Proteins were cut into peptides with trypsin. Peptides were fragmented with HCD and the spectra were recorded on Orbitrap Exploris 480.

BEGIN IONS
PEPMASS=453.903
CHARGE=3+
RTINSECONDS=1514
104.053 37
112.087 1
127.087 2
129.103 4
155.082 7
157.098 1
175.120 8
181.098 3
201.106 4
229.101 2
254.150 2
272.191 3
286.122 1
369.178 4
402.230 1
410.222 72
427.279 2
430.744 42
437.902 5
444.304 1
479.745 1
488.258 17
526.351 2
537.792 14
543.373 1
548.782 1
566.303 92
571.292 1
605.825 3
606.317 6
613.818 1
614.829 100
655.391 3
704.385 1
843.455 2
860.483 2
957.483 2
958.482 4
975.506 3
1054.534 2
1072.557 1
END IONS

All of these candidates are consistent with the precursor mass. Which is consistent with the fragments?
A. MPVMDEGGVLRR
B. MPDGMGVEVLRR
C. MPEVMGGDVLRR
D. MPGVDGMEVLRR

D - MPGVDGMEVLRR. Tally of matched b and y ions: 7 for A, 7 for B, 7 for C and 14 for D.

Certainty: 99%
Annotation: 175.120 is y1 | 444.304 is y3 | 543.373 is y4 | 272.191 is y4²⁺ | 402.230 is y6²⁺ | 860.483 is y7 | 430.744 is y7²⁺ | 975.506 is y8 | 488.258 is y8²⁺ | 537.792 is y9²⁺ | 566.303 is y10²⁺ | 614.829 is y11²⁺ | 410.222 is y11³⁺ | 229.101 is b2 | 286.122 is b3 | 427.279 is y3-NH3 | 526.351 is y4-NH3 | 655.391 is y5-NH3 | 843.455 is y7-NH3 | 958.482 is y8-NH3 | 479.745 is y8-NH3²⁺ | 605.825 is y11-H2O²⁺ | 606.317 is y11-NH3²⁺ | 201.106 is a2 | 127.087 is PG-CO internal | 129.103 is GV-CO internal | 155.082 is PG internal | 157.098 is GV internal | 254.150 is PGV internal | 369.178 is PGVD internal | 104.053 is imm M | 112.087 is imm R-NH3